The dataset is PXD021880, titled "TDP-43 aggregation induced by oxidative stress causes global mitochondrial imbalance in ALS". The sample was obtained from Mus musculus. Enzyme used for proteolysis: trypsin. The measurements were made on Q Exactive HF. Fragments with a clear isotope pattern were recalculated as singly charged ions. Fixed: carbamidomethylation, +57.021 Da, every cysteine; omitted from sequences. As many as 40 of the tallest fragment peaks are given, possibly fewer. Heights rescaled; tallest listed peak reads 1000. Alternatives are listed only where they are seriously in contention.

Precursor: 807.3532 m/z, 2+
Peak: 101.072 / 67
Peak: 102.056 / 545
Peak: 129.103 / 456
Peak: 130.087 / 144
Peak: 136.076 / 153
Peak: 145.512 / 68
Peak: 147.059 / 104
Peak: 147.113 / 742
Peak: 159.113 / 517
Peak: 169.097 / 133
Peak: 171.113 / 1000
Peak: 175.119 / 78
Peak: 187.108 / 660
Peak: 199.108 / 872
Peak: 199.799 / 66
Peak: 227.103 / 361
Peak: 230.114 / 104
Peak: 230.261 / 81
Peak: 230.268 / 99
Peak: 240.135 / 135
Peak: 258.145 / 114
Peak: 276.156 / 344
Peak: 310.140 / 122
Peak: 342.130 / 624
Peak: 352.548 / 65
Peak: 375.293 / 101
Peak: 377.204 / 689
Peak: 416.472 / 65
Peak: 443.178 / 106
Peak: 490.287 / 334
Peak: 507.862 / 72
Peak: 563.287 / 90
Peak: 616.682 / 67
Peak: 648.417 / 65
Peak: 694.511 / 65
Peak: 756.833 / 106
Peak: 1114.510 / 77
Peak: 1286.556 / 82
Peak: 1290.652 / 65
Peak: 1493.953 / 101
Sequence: TPEDGGYTCE(me)ITEK (confidence 85%)
Modifications: methylation on E10; Formula: C67H104N16O28S; Monoisotopic mass: 1612.6927 Da; Matched intensity: 71%; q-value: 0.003; Neutral mass: 1612.692 Da
Assignments: y(1) (147.113) | y(2) (276.156) | y(3) (377.204) | y(4) (490.287) | y(9) (1114.510) | y(11) (1286.556) | y(13)++ (756.833) | b(2) (199.108) | b(4) (443.178) | y(1)-H2O (129.103) | y(1)-NH3 (130.087) | y(2)-H2O (258.145) | b(3)-H2O (310.140) | a(2) (171.113) | internal-PE (227.103) | internal-PED (342.130) | E immonium (102.056) | Y immonium (136.076)